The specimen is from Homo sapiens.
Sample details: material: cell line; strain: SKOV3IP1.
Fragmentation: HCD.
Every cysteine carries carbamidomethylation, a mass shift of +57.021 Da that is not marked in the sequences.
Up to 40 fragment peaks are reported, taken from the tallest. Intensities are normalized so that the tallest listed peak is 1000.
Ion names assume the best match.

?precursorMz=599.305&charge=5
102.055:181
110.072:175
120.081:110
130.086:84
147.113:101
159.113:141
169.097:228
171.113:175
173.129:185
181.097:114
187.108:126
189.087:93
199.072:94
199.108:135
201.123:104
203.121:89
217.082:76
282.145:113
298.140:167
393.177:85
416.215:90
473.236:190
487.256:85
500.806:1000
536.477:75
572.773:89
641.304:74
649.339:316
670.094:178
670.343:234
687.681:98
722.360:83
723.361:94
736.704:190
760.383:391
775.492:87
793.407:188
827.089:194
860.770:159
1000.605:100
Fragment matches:
ion	m/z
y1 +K	147.113
y4 +PGD	416.215
y5 +G	473.236
y11^2+	572.773
y12^2+ +H	641.304
y19^3+	649.339
y20^3+ +D	687.681
y21^3+ +F	736.704
y22^3+ +A	760.383
y23^3+ +V	793.407
y24^3+ +T	827.089
y25^3+ +T	860.770
b2 +VS	187.108
y1-NH3	130.086
b2-H2O	169.097
b3-H2O	298.140
a2	159.113
int VA	171.113
int TV-CO	173.129
int PT-H2O	181.097
int SE-CO	189.087
int SE-H2O	199.072
int PT	199.108
int TV	201.123
int SE	217.082
imm E	102.055
imm H	110.072
imm F	120.081
Top candidate: VSEPTTVAFDVRPGGVVHSFSHNVGPGDK - 0.90
Formula: C132H202N38O42 | Species: Homo sapiens | Measured neutral mass: 2991.489 Da